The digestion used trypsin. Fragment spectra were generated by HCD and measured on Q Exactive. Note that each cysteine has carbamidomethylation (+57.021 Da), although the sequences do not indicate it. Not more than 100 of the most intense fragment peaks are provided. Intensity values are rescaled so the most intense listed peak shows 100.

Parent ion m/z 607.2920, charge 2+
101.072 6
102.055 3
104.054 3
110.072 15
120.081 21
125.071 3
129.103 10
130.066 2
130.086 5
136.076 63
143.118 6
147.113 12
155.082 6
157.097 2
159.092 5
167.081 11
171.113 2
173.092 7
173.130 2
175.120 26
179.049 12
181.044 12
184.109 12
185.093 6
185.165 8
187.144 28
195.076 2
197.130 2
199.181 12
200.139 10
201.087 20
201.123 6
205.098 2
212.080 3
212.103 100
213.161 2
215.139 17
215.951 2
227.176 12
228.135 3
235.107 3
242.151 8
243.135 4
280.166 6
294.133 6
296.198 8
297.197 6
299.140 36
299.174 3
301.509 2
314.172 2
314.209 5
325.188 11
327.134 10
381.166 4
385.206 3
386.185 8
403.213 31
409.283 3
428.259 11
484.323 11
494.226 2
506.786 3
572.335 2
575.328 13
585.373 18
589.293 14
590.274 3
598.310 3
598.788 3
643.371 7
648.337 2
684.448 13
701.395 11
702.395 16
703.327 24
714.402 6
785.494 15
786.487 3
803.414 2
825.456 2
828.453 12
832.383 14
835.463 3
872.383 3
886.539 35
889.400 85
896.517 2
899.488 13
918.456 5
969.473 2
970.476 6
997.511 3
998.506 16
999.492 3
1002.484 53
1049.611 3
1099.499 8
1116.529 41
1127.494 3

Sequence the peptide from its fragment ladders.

Precursor neutral mass is 1212.569 Da (m/z 607.2920, charge state 2+).

y series (read from the C-terminus; start 19.018, water plus a proton):
y1 175.120: +156.102 = R
y3 403.213: +228.093 = a gap that could be D + L/I, or E + V, or M + P, or N + N
y4 589.293: +186.080 = W
y6 832.383: +243.090 = a gap that could be D + Q, or E + N, or G + W
y7 889.400: +57.017 = G
y8 1002.484: +113.084 = L/I
y9 1116.529: +114.045 = N
From the last y ion to the intact peptide (MH+): 97.05 = P

b series, read from the N-terminus, starting from a proton (1.007):
b2 212.103: +211.096 = a gap that could be N + P
b3 325.188: +113.085 = L/I

Reading, N- to C-terminus: PNLG<243.090>W<228.093>R (unresolved stretches are given as masses). I and L are not distinguished.

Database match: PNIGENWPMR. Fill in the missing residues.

243.090 = EN (calculated 243.086)
228.093 = PM (calculated 228.093)
Calculated mass 1212.571 Da; observed 1212.569 Da.

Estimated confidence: firm
Fragment matches: 102.06 = imm(E), 104.05 = imm(M), 159.09 = imm(W), 175.12 = y1, 184.11 = a2, 195.08 = b2-17, 212.10 = b2, 325.19 = b3, 386.19 = y3-17, 403.21 = y3, 494.23 = b5-17, 589.29 = y4, 832.38 = y6, 889.40 = y7, 1002.48 = y8, 1099.50 = y9-17, 1116.53 = y9